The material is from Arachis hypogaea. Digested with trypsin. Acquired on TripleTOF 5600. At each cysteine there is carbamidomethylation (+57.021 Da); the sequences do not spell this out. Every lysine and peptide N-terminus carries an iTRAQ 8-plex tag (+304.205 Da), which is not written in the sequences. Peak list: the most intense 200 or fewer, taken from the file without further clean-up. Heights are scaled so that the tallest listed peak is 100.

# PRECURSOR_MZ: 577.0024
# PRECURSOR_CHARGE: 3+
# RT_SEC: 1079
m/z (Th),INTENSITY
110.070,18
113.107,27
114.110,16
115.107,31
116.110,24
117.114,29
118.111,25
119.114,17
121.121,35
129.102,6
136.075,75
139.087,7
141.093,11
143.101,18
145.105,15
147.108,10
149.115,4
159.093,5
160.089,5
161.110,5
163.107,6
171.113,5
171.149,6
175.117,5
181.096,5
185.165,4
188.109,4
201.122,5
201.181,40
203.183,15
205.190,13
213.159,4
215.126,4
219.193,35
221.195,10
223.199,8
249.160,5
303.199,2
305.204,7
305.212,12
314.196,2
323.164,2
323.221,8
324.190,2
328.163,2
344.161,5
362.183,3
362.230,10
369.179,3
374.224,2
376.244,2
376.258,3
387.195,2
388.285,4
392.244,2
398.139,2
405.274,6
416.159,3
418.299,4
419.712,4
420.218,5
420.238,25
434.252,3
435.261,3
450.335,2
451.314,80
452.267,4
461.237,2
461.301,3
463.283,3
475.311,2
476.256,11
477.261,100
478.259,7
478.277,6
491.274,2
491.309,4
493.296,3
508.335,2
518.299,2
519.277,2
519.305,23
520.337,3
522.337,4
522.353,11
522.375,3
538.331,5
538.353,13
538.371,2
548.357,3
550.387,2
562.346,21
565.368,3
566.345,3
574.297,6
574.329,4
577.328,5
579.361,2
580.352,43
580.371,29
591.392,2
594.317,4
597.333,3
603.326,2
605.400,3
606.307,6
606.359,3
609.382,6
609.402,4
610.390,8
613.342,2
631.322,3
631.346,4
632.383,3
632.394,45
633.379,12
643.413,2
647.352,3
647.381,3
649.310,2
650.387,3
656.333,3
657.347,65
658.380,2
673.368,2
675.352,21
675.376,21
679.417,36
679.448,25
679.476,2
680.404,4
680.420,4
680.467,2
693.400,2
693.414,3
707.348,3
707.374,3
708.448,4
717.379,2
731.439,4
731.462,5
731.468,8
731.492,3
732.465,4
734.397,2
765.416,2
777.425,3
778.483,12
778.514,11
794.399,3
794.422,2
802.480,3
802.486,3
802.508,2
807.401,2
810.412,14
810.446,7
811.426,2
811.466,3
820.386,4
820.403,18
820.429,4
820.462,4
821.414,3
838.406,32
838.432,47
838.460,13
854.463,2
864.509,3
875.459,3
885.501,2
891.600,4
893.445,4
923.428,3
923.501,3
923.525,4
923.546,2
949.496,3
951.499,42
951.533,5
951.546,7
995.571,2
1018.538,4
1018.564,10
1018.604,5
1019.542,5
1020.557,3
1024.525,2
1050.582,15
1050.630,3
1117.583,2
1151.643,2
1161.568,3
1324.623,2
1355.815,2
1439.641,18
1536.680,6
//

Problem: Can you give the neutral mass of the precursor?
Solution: 1727.985 Da, the result of (m/z minus 1.00728) times 3.

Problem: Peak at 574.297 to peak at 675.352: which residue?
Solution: The gap is 101.055, which matches threonine (T), residue mass 101.048.

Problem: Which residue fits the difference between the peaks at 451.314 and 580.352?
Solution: The two peaks differ by 129.038; this matches glutamate (E), residue mass 129.043.

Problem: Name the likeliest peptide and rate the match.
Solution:
  GDPTYLVVEK: 0.99

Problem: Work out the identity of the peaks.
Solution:
m/z 451.314: y1
m/z 580.352: y2
m/z 679.417: y3
m/z 778.483: y4
m/z 362.230: b1
m/z 477.261: b2
m/z 574.297: b3
m/z 675.352: b4
m/z 838.432: b5
m/z 951.499: b6
m/z 1050.582: b7
m/z 562.346: y2-H2O
m/z 519.305: y6-NH3^2
m/z 675.376: y9-H2O^2
m/z 657.347: b4-H2O
m/z 820.403: b5-H2O
m/z 923.501: a6
m/z 185.165: LV-CO internal
m/z 213.159: LV internal
m/z 136.075: Imm-Y
m/z 305.212: intact tag
m/z 113.107: tag reporter
m/z 114.110: tag reporter
m/z 115.107: tag reporter
m/z 116.110: tag reporter
m/z 117.114: tag reporter
m/z 118.111: tag reporter
m/z 119.114: tag reporter
m/z 121.121: tag reporter
m/z 478.259: b2 13C
Likely also present: DVLVATDVASK (3+, m/z 576.01): y3 609.382, b3 632.383, y4 708.448, b5 802.486, b7 1018.564